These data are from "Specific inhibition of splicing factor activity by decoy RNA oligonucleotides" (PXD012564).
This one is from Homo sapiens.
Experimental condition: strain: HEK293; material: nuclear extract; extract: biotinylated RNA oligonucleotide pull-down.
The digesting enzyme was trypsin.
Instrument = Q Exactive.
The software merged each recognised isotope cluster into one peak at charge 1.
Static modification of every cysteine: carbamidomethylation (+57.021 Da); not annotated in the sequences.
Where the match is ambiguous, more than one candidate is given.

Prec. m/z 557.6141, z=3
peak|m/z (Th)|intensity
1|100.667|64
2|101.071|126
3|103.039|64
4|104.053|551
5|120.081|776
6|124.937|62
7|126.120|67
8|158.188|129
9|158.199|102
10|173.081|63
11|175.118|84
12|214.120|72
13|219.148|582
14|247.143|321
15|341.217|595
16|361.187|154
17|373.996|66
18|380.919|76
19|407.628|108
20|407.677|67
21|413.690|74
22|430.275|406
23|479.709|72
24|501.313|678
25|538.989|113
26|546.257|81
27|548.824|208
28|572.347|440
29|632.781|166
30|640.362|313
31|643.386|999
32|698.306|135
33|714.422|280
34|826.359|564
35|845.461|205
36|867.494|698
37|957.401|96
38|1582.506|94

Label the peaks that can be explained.
y(1) at 175.118 | y(4) at 430.275 | y(5) at 501.313 | y(6) at 572.347 | y(7) at 643.386 | y(8) at 714.422 | y(9) at 845.461 | b(7) at 698.306 | b(8) at 826.359 | b(9) at 957.401 | a(1) at 101.071 | immonium M at 104.053

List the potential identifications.
QGPTNEAQMAAAAALAR (confidence 99%)

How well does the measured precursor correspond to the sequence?
Calc. m/z 557.6141, error -0.1 ppm.

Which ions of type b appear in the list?
b7, b8 and b9.